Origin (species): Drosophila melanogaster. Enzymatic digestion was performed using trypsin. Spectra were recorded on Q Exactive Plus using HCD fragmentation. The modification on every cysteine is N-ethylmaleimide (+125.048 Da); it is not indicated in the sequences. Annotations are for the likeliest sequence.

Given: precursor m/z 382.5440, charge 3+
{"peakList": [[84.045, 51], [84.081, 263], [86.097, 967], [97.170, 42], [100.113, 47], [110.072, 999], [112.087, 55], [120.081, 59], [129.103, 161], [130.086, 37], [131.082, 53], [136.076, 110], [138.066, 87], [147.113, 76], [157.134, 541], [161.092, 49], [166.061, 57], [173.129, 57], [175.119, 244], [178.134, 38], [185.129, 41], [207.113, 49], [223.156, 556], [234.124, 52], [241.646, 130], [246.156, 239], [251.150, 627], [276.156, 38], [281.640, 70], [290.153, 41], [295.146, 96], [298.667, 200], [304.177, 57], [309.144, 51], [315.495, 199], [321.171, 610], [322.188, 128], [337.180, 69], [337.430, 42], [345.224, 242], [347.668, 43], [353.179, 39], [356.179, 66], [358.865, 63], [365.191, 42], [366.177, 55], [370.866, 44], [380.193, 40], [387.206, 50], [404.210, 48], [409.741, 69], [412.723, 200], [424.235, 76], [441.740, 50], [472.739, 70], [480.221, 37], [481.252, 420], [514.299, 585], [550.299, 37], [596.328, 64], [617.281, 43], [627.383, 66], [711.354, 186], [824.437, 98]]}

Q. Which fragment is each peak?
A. 175.119 (y1) | 246.156 (y2) | 345.224 (y3) | 241.646 (y4^2+) | 596.328 (y5) | 298.667 (y5^2+) | 711.354 (y6) | 356.179 (y6^2+) | 824.437 (y7) | 412.723 (y7^2+) | 481.252 (y8^2+) | 321.171 (y8^3+) | 358.865 (y9^3+) | 185.129 (b2) | 322.188 (b3) | 550.299 (b5) | 290.153 (y5-NH3^2+) | 347.668 (y6-NH3^2+) | 404.210 (y7-NH3^2+) | 472.739 (y8-NH3^2+) | 304.177 (b3-H2O) | 157.134 (a2) | 223.156 (int(IH-CO)) | 251.150 (int(IH)) | 366.177 (int(HID)) | 480.221 (int(HIDN)) | 86.097 (imm L/I) | 110.072 (imm H) | 112.087 (imm R-NH3)

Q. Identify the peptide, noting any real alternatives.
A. AIHIDNHVAR [0.99]